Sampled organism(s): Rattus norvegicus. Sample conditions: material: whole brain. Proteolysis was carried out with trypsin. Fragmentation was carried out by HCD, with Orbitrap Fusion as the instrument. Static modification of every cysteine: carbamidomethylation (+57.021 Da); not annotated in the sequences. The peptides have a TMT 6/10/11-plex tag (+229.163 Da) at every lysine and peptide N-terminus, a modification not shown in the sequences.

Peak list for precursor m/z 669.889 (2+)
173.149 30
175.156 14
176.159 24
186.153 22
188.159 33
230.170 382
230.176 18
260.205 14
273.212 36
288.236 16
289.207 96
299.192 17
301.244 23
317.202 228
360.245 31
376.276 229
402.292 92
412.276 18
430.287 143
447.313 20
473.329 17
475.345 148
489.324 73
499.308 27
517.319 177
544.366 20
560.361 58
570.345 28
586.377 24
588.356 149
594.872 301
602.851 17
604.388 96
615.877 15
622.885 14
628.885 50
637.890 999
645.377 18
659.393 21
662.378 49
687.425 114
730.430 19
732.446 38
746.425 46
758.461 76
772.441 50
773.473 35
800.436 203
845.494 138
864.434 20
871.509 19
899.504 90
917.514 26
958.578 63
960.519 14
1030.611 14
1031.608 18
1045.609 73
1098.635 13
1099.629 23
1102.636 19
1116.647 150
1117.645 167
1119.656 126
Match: SLSAM(ox)EVK - 99%
Cleavages seen: 7 of 7
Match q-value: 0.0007
From protein: Alanine--tRNA ligase, cytoplasmic (Aars1, P50475)
Protein's organism: Rattus norvegicus
Observed mass: 1337.763 Da
Order not shown by the fragments: none
Marked peaks: 637.890: parent-CH4SO^2; 230.170: cleaved tag; 376.276: y1; 317.202: b1; 800.436: b6-CH4SO; 517.319: b3; 588.356: b4; 475.345: y2; 430.287: b2; 845.494: y6-CH4SO; 687.425: y4-CH4SO; 289.207: a1; 604.388: y3; 402.292: a2; 899.504: b7-CH4SO; 758.461: y5-CH4SO; 489.324: a3; 958.578: y7-CH4SO; 560.361: a4; 570.345: b4-H2O; 499.308: b3-H2O; 586.377: y3-H2O; 864.434: b6; 412.276: b2-H2O